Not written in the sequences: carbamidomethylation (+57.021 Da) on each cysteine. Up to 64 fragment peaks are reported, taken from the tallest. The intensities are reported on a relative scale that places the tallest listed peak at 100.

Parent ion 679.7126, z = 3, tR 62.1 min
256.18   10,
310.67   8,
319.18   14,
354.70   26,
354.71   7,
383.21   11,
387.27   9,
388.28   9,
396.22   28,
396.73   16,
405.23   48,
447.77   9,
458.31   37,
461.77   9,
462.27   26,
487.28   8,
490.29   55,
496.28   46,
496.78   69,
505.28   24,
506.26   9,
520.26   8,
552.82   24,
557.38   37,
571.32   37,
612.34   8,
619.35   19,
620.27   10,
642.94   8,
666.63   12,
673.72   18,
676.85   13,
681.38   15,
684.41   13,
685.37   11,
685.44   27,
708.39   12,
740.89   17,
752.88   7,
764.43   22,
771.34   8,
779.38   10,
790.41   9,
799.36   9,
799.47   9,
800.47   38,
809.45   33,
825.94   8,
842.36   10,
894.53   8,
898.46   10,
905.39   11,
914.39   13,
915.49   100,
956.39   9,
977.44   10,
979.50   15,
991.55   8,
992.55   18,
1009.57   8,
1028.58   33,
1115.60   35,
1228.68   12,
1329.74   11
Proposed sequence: RVPHFATLSIDDQVALVR 99%
Monoisotopic mass: 2036.1167 Da; Share of listed intensity explained: 64%; Bonds covered: 13 of 17; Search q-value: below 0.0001; Stretches of unproven order: R1-V2, P3-H4, L16-R18
Marked peaks:
mz,ion
387.27,y3
458.31,y4
557.38,y5
685.44,y6
800.47,y7
915.49,y8
1028.58,y9
1115.60,y10
1228.68,y11
1329.74,y12
256.18,b2
490.29,b4
319.18,b5^2
708.39,b6
354.70,b6^2
809.45,b7
405.23,b7^2
461.77,b8^2
1009.57,b9
505.28,b9^2
619.35,b11^2
676.85,b12^2
740.89,b13^2
790.41,b14^2
825.94,b15^2
898.46,y8-NH3
310.67,b5-NH3^2
396.22,b7-H2O^2
991.55,b9-H2O
496.28,b9-H2O^2
552.82,b10-H2O^2
673.72,prec-H2O^3

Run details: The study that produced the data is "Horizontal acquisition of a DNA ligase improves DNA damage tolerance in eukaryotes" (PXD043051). Taxonomy: Adineta vaga. Conditions of this sample: material: whole animal soluble protein extract. Protein cleavage by trypsin. For these measurements the instrument was timsTOF Pro.